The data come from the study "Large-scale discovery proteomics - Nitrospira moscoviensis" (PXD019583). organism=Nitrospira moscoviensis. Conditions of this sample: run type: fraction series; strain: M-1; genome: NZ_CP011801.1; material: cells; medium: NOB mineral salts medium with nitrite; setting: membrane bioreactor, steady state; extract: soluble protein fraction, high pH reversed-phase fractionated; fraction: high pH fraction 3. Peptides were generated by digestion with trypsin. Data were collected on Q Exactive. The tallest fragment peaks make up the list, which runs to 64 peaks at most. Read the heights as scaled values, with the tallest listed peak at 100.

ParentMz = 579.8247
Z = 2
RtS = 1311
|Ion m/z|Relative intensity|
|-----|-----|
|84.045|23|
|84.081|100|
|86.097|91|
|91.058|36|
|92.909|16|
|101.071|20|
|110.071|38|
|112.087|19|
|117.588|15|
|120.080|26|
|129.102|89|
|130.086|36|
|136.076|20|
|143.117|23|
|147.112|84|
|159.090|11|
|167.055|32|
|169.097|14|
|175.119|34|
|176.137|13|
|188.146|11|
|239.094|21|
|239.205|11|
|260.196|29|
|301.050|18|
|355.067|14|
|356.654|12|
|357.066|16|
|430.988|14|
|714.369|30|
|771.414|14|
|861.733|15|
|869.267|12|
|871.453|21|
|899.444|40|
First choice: IRVETDGQLK (90%)
Modifications: none | Chemical formula: C49H87N15O17 | Precursor mass error: -4.8 ppm | Intensity explained: 59% | Bonds covered: 4 of 9 | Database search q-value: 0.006 | Protein match: Glutamate synthase [NADPH] large chain (gltB, A0A0K2GHL8) | Location: 1092-1101 | Precursor neutral mass: 1157.635 Da
Labelled peaks:
84.045 immonium E-H2O
84.081 immonium K-NH3
86.097 immonium L/I
101.071 immonium Q
112.087 immonium R-NH3
129.102 y1-H2O
130.086 y1-NH3
147.112 y1
260.196 y2
714.369 b6
771.414 b7
871.453 y8-H2O
899.444 b8